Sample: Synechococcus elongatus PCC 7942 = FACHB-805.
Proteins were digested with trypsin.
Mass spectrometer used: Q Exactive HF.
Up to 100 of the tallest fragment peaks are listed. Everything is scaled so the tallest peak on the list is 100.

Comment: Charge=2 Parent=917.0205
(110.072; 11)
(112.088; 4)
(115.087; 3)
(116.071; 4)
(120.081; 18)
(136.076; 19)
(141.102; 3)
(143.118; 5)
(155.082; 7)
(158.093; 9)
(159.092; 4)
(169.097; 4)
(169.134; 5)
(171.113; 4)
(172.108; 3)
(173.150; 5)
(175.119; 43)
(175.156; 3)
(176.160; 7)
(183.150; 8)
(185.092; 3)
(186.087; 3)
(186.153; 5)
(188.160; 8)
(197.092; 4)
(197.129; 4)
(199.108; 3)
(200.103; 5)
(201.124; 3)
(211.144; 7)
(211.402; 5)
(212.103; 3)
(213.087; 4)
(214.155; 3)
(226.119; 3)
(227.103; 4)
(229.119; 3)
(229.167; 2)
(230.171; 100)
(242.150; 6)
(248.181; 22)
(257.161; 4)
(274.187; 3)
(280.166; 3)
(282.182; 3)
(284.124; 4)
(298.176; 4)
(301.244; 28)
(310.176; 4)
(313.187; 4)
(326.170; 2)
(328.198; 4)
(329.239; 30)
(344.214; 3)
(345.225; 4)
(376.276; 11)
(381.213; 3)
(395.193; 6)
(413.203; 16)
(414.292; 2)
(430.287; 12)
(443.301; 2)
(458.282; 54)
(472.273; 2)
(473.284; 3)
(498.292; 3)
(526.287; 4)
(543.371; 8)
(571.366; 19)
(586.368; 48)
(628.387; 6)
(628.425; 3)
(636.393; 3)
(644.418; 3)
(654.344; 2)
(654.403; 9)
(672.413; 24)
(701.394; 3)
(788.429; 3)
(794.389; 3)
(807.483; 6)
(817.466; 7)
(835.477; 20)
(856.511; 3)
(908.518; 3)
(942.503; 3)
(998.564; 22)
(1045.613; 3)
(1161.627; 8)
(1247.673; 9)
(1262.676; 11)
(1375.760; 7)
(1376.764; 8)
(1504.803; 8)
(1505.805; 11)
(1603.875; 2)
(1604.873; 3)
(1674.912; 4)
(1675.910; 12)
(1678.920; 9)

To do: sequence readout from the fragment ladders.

With a charge of 2+, the precursor at m/z 917.0205 amounts to 1832.026 Da as a neutral molecule.

y series, reading in from the C-terminus, initial value water plus a proton (19.018):
y1 175.119: +156.101 = R
y2 274.187: +99.068 = V
y3 345.225: +71.038 = A
y4 473.284: +128.059 = Q
y5 586.368: +113.084 = L/I
y6 701.394: +115.026 = D
y7 788.429: +87.035 = S
y9 998.564: +210.135 = a gap that may be L/I + P (this step gives no order)
y10 1161.627: +163.063 = Y
y11 1262.676: +101.049 = T
y12 1375.760: +113.084 = L/I
y13 1504.803: +129.043 = E
From the last y ion to the whole peptide (MH+): 328.23 = V with the terminal +229.16

b series, read from the N-terminus, beginning at a proton (1.007):
b1 329.239: +328.232 = V with the terminal +229.16
b2 458.282: +129.043 = E
b3 571.366: +113.084 = L/I
b4 672.413: +101.047 = T
b5 835.477: +163.064 = Y
b7 1045.613: +210.136 = a gap that may be L/I + P (this step gives no order)
b9 1247.673: +202.060 = a gap that may be A + M, or D + S (this step gives no order)

Together the steps give (tmt)-VELTY[210.136 Da]SDLQAVR, with each open stretch written as its mass. Each L may be isoleucine.

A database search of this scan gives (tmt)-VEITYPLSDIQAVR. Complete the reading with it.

PL accounts for the 210.136 gap (calc. 210.137).
Whole peptide: calculated 1832.025 Da, measured 1832.026.

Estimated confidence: 99%
Peak labels:
ion	m/z
imm(R-NH3)	112.088
imm(Y)	136.076
internal AV-CO	143.118
y1-NH3	158.093
internal AV	171.113
internal QA-CO	172.108
y1	175.119
internal PL-CO	183.150
internal QA	200.103
internal LS	201.124
internal PL	211.144
internal IQ-CO	214.155
internal DI	229.119
whole tag	230.171
internal IQ	242.150
y2-NH3	257.161
y2	274.187
internal PLS-H2O	280.166
internal PLS	298.176
a1	301.244
internal IQA	313.187
y3-NH3	328.198
b1	329.239
y3	345.225
internal PLSD	413.203
a2	430.287
b2	458.282
y4	473.284
internal PLSDI	526.287
a3	543.371
b3	571.366
y5	586.368
a4	644.418
internal PLSDIQ	654.344
b4-H2O	654.403
b4	672.413
y6	701.394
y7	788.429
a5	807.483
b5-H2O	817.466
b5	835.477
y9	998.564
b7	1045.613
y10	1161.627
b9	1247.673
y11	1262.676
y12	1375.760
y12+i	1376.764
y13	1504.803
y13+i	1505.805